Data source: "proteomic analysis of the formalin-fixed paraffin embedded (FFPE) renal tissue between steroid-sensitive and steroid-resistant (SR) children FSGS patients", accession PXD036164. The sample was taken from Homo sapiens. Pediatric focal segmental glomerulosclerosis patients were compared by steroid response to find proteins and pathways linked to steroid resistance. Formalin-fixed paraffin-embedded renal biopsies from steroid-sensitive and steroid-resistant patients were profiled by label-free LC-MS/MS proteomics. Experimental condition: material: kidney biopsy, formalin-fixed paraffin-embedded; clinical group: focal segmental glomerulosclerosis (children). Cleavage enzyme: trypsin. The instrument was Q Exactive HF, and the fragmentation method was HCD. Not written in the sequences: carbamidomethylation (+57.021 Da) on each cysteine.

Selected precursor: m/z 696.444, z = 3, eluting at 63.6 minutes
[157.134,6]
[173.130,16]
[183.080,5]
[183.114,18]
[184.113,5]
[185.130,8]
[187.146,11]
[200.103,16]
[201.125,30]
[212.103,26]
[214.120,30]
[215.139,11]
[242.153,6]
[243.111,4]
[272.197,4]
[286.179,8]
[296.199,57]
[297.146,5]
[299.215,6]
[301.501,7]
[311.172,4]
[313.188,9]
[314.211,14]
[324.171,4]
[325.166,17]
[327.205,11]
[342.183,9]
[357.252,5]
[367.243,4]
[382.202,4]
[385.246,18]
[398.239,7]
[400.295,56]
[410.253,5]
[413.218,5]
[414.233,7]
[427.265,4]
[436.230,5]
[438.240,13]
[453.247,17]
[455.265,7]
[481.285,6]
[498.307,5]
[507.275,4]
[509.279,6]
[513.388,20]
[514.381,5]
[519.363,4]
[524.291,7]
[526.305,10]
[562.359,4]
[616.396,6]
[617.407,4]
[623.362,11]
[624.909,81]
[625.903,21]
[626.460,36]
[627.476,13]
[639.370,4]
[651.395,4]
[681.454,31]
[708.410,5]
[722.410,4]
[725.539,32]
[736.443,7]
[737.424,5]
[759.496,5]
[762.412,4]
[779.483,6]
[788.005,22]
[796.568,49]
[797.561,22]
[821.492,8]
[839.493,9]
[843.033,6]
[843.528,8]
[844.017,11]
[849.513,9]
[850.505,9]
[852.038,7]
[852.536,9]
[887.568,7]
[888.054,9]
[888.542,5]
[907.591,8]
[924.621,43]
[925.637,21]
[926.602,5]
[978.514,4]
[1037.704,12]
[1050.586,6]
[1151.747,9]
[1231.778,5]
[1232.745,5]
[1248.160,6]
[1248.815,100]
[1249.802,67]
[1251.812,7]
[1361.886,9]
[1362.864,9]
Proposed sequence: VTIAQGGVLPNIQAVLLPK(me2)K (prob. 0.70); or VTIAQGGVLPNIQAVLLPKK(me2) (prob. 0.20)
The peaks do not settle the modification site.
Fragment matches for the leading candidate: int IA-CO at 157.134, a2 at 173.130, b2-H2O at 183.114, int IA at 185.130, int TI-CO at 187.146, int AQ at 200.103, b2 at 201.125, int PN at 212.103, int GGV at 214.120, int TI at 215.139, int IQ at 242.153, int QGG at 243.111, int TIA at 286.179, b3-H2O at 296.199, int IAQ at 313.188, b3 at 314.211, int GGVL at 327.205, a4 at 357.252, b4 at 385.246, y3 at 400.295, int TIAQ at 414.233, int PNIQ at 453.247, y9^2+ at 519.363, y11-NH3^2+ at 616.396, y11^2+ at 624.909, y5 at 626.460, y12^2+ at 681.454, b8-H2O at 708.410, y6 at 725.539, y14^2+ at 759.496, y15-NH3^2+ at 779.483, y15^2+ at 788.005, y7 at 796.568, b9-H2O at 821.492, b9 at 839.493, y16-NH3^2+ at 843.528, y16^2+ at 852.038, y16^2+ isotope at 852.536, y17^2+ at 887.568, y8-NH3 at 907.591, y8 at 924.621, y9 at 1037.704, b11 at 1050.586, y10 at 1151.747, y11-NH3 at 1231.778, y11 at 1248.815, y12 at 1361.886